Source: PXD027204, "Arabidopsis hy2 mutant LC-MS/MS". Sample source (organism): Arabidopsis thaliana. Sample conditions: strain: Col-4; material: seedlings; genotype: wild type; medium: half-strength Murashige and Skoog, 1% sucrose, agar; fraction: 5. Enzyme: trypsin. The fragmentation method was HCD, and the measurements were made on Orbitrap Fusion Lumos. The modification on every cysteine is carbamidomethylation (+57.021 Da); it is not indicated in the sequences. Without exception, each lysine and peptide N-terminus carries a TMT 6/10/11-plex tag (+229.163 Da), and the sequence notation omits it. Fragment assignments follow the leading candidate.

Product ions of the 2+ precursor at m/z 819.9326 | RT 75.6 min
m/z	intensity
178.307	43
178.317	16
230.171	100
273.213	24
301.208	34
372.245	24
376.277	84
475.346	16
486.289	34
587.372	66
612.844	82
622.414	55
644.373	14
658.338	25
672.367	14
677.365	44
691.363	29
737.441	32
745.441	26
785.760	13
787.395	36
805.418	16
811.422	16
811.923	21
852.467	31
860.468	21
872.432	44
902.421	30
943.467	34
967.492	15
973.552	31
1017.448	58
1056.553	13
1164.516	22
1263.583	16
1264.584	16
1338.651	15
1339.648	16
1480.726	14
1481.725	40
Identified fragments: y1+ +K = 376.277; y2+ +V = 475.346; y3+ +F = 622.414; y4+ +D = 737.441; y5+ +D = 852.467; y6+ +N(+0.98) = 967.492; y9+ +ANW = 1338.651; b1+ +A = 301.208; b2+ +A = 372.245; b3+ +N = 486.289; b4+ +W = 672.367; b5+ +N(+0.98) = 787.395; b6+ +D = 902.421; b7+ +D = 1017.448; b8+ +F = 1164.516; b9+ +V = 1263.583; a1+ = 273.213; a4+ = 644.373; precursor-NH3++ = 811.422; intact tag = 230.171; precursor-NH3++ iso1 = 811.923; b9+ iso1 = 1264.584; y9+ iso1 = 1339.648
Sequence: AANWN(+0.98)DDFVK 99%
Calculated mass: 1637.8455 Da; Mass error: +3.1 ppm; Cleavages seen: 9 of 9